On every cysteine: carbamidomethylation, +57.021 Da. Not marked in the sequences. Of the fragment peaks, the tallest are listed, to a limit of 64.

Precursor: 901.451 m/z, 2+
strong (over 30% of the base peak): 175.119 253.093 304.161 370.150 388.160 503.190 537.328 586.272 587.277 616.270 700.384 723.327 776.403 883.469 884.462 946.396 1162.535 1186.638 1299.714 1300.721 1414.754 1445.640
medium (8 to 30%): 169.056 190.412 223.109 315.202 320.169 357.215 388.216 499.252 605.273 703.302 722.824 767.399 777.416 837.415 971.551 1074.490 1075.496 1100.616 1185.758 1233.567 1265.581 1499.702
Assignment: SYHDLSQASLYPHRK 99%
Molecular formula: C80H120N24O24 | Calculated mass: 1800.8907 Da | Backbone bonds with an ion: 9 of 14 | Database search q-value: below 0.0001 | Source protein: Tyrosine-protein phosphatase non-receptor type 13 (PTPN13, Q12923) | Taxon: Homo sapiens | Neutral mass: 1800.887 Da | Stretches of unproven order: S1-Y2, A8-L10, P12-H13, R14-K15
Fragment matches: 223.109 -> a(2) | 253.093 -> int. HD | 370.150 -> b(3)-18 | 388.160 -> b(3) | 503.190 -> b(4) | 537.328 -> y(4) | 616.270 -> b(5) | 700.384 -> y(5) | 703.302 -> b(6) | 767.399 -> y(13)-18^2 | 776.403 -> y(13)^2 | 883.469 -> y(7)-17 | 971.551 -> y(8) | 1186.638 -> y(10) | 1265.581 -> b(11) | 1299.714 -> y(11) | 1300.721 -> y(11) M+1 | 1414.754 -> y(12) | 1499.702 -> b(13)

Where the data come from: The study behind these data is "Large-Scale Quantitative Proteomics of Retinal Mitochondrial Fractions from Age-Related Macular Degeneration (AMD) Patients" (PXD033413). The material is from Homo sapiens. Sample conditions: material: retinal pigment epithelium, organelle-enriched fraction; clinical group: no AMD (Minnesota Grading System stage 1). The protease used was trypsin. Data acquired on Orbitrap Fusion Lumos.